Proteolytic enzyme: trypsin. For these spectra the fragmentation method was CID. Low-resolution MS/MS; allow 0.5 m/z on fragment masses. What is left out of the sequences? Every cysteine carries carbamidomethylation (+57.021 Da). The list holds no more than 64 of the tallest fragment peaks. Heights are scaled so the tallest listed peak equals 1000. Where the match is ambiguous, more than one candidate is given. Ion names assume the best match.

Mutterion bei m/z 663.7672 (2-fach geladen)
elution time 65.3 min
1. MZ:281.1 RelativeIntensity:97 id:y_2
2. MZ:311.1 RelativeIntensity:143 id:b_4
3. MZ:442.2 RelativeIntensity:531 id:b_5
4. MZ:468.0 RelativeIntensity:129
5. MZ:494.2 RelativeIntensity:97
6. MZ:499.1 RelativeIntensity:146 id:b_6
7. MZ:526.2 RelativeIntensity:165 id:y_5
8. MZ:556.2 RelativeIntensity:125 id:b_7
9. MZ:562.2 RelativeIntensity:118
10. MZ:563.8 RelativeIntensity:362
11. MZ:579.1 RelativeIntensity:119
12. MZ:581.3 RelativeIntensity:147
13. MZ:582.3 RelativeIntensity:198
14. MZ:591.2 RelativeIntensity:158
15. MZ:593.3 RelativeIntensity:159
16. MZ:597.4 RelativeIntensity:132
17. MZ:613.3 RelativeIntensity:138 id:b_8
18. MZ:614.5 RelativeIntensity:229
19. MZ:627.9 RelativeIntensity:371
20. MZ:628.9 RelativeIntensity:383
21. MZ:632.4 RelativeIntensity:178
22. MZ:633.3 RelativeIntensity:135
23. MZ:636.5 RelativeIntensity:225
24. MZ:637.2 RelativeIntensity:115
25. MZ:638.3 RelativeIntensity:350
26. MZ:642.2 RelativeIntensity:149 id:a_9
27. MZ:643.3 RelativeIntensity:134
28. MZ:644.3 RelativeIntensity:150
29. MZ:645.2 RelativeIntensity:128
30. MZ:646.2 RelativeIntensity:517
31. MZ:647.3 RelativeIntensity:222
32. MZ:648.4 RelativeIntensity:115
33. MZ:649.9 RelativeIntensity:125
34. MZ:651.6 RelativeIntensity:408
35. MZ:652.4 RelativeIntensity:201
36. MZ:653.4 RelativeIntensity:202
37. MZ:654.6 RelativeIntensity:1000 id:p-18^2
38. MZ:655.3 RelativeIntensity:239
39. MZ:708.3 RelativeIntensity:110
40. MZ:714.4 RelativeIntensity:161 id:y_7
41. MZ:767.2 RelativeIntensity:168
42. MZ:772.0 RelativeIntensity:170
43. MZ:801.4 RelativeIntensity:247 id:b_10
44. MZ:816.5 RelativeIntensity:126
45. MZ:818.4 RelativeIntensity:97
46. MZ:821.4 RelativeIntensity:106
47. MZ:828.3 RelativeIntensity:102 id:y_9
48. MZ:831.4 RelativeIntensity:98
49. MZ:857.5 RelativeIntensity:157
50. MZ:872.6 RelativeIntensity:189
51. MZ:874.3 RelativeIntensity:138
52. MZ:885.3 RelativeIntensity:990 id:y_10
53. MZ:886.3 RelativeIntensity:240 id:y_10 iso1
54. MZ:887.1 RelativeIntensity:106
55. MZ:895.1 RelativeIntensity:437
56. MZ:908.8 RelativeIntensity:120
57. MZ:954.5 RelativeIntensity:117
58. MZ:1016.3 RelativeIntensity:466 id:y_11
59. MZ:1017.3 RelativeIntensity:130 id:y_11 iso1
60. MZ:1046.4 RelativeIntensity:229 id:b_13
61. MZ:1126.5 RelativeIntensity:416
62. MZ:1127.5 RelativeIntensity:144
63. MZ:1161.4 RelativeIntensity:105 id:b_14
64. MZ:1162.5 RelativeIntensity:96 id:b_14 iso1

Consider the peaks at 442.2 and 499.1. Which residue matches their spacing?
Gap: 56.9 | Match: glycine (G) | Residue mass: 57.0

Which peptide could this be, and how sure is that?
AAPAMGGGGMGGMDF [high]

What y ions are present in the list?
y2, y5, y7, y9, y10 and y11.

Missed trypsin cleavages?
It has none.

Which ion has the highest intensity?
m/z 654.6: p-18^2, the whole peptide after loss of water.